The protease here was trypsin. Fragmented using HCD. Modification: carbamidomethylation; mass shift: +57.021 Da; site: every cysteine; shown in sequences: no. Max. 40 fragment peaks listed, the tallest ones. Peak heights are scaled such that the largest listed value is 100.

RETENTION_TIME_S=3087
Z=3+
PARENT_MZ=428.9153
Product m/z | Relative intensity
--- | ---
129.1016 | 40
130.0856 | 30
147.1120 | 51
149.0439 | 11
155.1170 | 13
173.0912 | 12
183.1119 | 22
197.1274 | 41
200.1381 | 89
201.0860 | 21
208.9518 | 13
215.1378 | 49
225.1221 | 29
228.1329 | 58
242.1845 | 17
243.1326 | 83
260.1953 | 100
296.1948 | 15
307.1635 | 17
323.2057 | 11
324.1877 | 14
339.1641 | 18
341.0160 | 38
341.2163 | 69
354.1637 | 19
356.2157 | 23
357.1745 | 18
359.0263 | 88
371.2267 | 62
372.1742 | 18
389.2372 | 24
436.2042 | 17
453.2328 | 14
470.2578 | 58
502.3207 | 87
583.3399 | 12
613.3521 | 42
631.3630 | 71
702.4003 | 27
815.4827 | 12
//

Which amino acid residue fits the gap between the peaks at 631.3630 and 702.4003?
gap=71.0373; residue=alanine (A); residue mass=71.0371

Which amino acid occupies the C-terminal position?
That is lysine (K).

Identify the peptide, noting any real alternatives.
NLIELAELELK
P(correct): 99%
Next best: n/a

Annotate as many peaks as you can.
y1 = 147.1120; y2 = 260.1953; y3 = 389.2372; y4 = 502.3207; y5 = 631.3630; y6 = 702.4003; y7 = 815.4827; b2 = 228.1329; b3 = 341.2163; b4 = 470.2578; b5 = 583.3399; y1-H2O = 129.1016; y1-NH3 = 130.0856; y2-H2O = 242.1845; y3-H2O = 371.2267; y5-H2O = 613.3521; b3-H2O = 323.2057; b3-NH3 = 324.1877; b4-NH3 = 453.2328; a2 = 200.1381; internal AE-CO = 173.0912; internal AE = 201.0860; internal IE-CO = 215.1378; internal IE-H2O = 225.1221; internal IE = 243.1326; internal ELE-H2O = 354.1637; internal LIE = 356.2157; internal ELE = 372.1742

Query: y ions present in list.
y1, y2, y3, y4, y5, y6 and y7.

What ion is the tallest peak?
What appears at m/z 260.1953 is y2, namely the last 2 residues (LK), charge 1+.